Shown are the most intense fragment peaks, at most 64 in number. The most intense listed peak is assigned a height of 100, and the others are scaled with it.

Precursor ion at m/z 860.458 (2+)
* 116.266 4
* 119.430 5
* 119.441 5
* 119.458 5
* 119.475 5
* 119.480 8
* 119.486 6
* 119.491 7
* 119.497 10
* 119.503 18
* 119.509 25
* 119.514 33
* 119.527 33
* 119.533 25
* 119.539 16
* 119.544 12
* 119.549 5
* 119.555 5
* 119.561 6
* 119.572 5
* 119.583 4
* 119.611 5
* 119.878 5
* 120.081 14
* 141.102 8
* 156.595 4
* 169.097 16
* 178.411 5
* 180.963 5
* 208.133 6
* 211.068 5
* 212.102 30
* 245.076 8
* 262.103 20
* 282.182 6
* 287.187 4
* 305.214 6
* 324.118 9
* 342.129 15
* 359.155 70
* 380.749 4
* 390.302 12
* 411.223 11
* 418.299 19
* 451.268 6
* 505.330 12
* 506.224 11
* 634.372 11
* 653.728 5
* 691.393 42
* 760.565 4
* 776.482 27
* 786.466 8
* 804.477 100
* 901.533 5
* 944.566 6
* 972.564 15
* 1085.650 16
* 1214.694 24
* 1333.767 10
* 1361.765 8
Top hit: [TMTpro]-ISEGLPALEFPNE
ID confidence: confident, 99%
PTMs: a TMTpro tag on the N-terminus
Molecular formula: C72[13C]7H123N15[15N]2O25
Share of listed intensity explained: 62%
Bond coverage: 11 of 12
Protein match: Complement component C9 (C9, P02748)
Peaks accounted for:
262.103  y(2)
359.155  y(3)
506.224  y(4)
418.299  b(1)
505.330  b(2)
634.372  b(3)
691.393  b(4)
804.477  b(5)
901.533  b(6)
972.564  b(7)
1085.650  b(8)
1214.694  b(9)
1361.765  b(10)
245.076  y(2)-NH3
342.129  y(3)-NH3
786.466  b(5)-H2O
390.302  a(1)
776.482  a(5)
1333.767  a(10)
141.102  PA-CO internal
169.097  PA internal
212.102  PN internal
282.182  LPA internal
411.223  PALE internal
120.081  imm(F)
305.214  cleaved tag

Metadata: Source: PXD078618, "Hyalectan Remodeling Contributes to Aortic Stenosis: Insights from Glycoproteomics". Species of origin: Homo sapiens. Glycoproteomic profiling of human aortic valve leaflets to study extracellular matrix and proteoglycan (hyalectan) remodeling in calcific aortic valve disease. Control valves from transplant donors were compared with noncalcified and calcified regions of diseased valves, multiplexed by TMTpro labelling with a pooled reference channel. Digestion enzyme: trypsin. Acquired on Orbitrap Ascend with HCD.